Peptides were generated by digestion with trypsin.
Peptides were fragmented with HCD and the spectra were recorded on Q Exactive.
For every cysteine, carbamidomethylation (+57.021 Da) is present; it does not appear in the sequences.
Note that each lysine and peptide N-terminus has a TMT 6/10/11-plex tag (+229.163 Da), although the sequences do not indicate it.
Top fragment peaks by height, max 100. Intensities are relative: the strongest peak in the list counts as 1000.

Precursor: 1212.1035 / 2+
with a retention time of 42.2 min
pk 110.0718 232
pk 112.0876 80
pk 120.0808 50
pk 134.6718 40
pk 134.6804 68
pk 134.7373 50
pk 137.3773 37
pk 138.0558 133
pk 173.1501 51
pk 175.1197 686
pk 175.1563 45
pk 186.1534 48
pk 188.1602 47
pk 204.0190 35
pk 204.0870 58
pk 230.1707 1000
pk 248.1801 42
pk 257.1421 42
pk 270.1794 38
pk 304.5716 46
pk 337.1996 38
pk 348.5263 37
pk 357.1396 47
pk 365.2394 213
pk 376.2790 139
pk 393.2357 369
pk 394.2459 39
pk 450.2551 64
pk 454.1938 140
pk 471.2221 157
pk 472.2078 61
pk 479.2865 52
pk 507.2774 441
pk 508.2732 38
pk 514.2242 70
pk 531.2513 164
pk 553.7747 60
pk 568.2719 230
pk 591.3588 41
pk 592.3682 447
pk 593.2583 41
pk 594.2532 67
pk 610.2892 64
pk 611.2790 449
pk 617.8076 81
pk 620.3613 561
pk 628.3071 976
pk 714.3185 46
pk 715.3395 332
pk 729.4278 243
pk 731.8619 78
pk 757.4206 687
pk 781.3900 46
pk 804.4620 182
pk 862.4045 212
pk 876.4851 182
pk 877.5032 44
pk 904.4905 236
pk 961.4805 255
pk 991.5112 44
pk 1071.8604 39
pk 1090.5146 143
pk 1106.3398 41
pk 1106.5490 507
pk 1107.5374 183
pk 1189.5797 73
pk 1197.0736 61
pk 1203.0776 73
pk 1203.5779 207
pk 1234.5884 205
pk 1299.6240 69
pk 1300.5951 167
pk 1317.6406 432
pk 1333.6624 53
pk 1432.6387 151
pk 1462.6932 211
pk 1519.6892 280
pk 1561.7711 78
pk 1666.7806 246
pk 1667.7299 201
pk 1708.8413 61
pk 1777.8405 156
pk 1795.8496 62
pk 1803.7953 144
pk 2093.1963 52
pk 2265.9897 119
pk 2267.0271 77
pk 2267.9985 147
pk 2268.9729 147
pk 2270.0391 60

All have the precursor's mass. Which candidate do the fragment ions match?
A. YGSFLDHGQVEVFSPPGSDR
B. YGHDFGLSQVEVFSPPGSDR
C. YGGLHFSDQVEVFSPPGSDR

Choice C (YGGLHFSDQVEVFSPPGSDR).

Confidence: almost certain
Fragment assignments: 230.1707 = cleaved tag | 628.3071 = y6 | 757.4206 = b5 | 175.1197 = y1 | 620.3613 = b4 | 1106.5490 = b8 | 611.2790 = y6-NH3 | 592.3682 = a4 | 507.2774 = b3 | 1317.6406 = y12 | 393.2357 = b1 | 715.3395 = y7 | 1519.6892 = y14 | 961.4805 = y9 | 1666.7806 = y15 | 729.4278 = a5 | 904.4905 = b6 | 110.0718 = Imm-H | 365.2394 = a1 | 862.4045 = y8 | 1462.6932 = b11 | 1203.5779 = prec-NH3(2+) | 1234.5884 = b9 | 1300.5951 = y12-NH3 | 531.2513 = y5 | 1777.8405 = b14-H2O | 1803.7953 = y16 | 1090.5146 = y10 | 454.1938 = int(PPGSD) | 112.0876 = Imm-R-NH3 | 1561.7711 = b12 | 731.8619 = b11(2+) | 1189.5797 = y11 | 1203.0776 = prec-H2O(2+) | 514.2242 = y5-NH3 | 1299.6240 = y12-H2O | 610.2892 = y6-H2O | 450.2551 = b2 | 1795.8496 = b14 | 1708.8413 = b13 | 1333.6624 = b10 | 479.2865 = a3 | 120.0808 = Imm-F | 357.1396 = int(PGSD) | 781.3900 = b12(2+) | 991.5112 = b7